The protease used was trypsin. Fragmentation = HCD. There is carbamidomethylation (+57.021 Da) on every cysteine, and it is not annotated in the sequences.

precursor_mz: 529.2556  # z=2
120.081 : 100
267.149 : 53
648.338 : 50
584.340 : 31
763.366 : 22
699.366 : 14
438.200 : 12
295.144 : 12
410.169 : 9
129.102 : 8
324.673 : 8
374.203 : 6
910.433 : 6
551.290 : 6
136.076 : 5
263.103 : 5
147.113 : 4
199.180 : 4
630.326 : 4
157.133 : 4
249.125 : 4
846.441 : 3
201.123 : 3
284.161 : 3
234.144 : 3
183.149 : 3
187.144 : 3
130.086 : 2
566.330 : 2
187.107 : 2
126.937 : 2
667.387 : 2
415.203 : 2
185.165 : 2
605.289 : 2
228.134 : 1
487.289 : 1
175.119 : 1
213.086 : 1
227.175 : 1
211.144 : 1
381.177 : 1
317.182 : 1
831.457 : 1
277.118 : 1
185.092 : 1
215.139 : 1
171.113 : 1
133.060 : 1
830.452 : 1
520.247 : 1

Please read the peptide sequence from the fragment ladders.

Neutral mass 1056.497 Da (precursor m/z 529.2556, 2+).

Here is the y series, read from the C-terminus and starting from water plus a proton (19.018):
y1 147.113: +128.095 = K
y2 234.144: +87.031 = S
y3 381.177: +147.033 = M(+15.99)
y4 438.200: +57.023 = G
y5 551.290: +113.090 = L/I
y6 648.338: +97.048 = P
y7 763.366: +115.028 = D
y8 910.433: +147.067 = F
The gap from the last y ion to the whole peptide (MH+) is 147.07, which corresponds to F

Take a proton (1.007) as the start and read the b series from the N-terminus:
b2 295.144: +294.137 = possibly F + F
b3 410.169: +115.025 = D

Calculated mass 1056.495 Da; matched peptide FFDPLGM(ox)SK. These steps cannot tell L from I.

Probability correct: 99%
Assigned peaks:
y1 +K	147.113
y2 +S	234.144
y3 +M(ox)	381.177
y4 +G	438.200
y5 +L	551.290
y6 +P	648.338
y6^2	324.673
y7 +D	763.366
y8 +F	910.433
b2 +FF	295.144
b3 +D	410.169
y1-H2O	129.102
y1-NH3	130.086
y3-CH4SO	317.182
y4-CH4SO	374.203
y5-CH4SO	487.289
y6-CH4SO	584.340
y6-H2O	630.326
y7-CH4SO	699.366
a2	267.149
precursor-H2O^2	520.247
internal LG	171.113
internal PL-CO	183.149
internal DP-CO	185.092
internal PL	211.144
internal DP	213.086
internal FD	263.103
internal PLGM(ox)	415.203
immonium F	120.081